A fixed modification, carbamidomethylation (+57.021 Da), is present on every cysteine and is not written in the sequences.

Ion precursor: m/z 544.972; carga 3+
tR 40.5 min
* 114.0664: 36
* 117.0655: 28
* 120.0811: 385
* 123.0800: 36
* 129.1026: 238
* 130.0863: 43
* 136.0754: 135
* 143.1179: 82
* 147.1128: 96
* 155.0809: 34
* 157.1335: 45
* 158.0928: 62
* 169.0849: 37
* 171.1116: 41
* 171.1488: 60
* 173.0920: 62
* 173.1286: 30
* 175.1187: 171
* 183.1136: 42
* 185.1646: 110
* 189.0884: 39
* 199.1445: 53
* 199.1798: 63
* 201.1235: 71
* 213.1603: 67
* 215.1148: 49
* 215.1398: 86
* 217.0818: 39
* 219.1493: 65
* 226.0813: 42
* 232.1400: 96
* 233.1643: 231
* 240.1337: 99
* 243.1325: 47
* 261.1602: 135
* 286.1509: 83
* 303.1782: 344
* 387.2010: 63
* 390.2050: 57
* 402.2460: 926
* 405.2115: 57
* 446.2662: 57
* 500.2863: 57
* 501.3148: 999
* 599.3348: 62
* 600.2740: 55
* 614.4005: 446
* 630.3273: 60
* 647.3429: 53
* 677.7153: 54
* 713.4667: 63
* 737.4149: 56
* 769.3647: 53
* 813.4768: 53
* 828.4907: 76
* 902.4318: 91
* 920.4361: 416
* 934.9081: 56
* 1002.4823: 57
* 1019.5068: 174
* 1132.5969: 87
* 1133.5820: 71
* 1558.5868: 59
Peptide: EKFIESADVLVVAGR - very high, 99%
PTMs: none
Chemical formula: C73H121N19O23
Share of listed intensity explained: 77%
Bonds covered: 10 of 14
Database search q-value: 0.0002
Source protein: Electron transfer flavoprotein FAD-binding domain protein (etfA, B0MCR0)
Location: 270-284
Species: Anaerostipes caccae
Residues whose order the peaks leave open: E1-F3, I4-E5, S6-A7
Fragment annotation: 501.3148 (y5); 402.2460 (y4); 614.4005 (y6); 920.4361 (b8); 120.0811 (F immonium); 303.1782 (y3); 233.1643 (int FI-CO); 1019.5068 (b9); 175.1187 (y1); 261.1602 (int FI); 185.1646 (int VL-CO); 240.1337 (b2-H2O); 232.1400 (y2); 902.4318 (b8-H2O); 1132.5969 (b10); 215.1398 (int IE-CO); 286.1509 (y3-NH3); 143.1179 (int VA-CO); 828.4907 (y8); 213.1603 (int VL); 387.2010 (b3-H2O); 713.4667 (y7); 158.0928 (y1-NH3); 171.1488 (int VV-CO); 500.2863 (b4-H2O); 390.2050 (int FIE); 405.2115 (b3); 1002.4823 (b9-NH3); 647.3429 (b5); 199.1445 (int VV); 215.1148 (y2-NH3); 243.1325 (int IE); 171.1116 (int VA); 189.0884 (int ES-CO); 217.0818 (int ES)

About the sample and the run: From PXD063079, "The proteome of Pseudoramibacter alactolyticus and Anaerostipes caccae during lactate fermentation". Organisms in this study: Anaerostipes caccae and Pseudoramibacter alactolyticus. Peptides were generated by digestion with trypsin. How were the spectra acquired? On Q Exactive, using HCD.